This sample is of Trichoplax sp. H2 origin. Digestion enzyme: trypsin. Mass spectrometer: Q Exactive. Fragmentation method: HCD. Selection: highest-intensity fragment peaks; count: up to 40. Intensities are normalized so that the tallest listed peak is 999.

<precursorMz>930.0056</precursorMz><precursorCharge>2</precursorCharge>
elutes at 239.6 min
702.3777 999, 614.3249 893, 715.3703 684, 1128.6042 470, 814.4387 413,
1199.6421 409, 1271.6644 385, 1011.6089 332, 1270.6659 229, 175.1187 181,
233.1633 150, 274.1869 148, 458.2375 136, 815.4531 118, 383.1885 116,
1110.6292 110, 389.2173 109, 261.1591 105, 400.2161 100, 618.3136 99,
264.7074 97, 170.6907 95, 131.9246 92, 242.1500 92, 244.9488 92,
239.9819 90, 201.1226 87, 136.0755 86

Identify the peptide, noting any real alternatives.
FLQSLAASNIVTPNEVR, probability 0.99

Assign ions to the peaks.
y1+ 175.1187; y2+ 274.1869; y5+ 614.3249; y6+ 715.3703; y7+ 814.4387; y10+ 1128.6042; y11+ 1199.6421; y12+ 1270.6659; b2+ 261.1591; b3+ 389.2173; b4-H2O+ 458.2375; a2+ 233.1633; internal SL 201.1226; internal LQ 242.1500; internal QSLA 400.2161

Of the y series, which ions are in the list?
y1, y2, y5, y6, y7, y10, y11 and y12.

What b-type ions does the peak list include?
b2 and b3.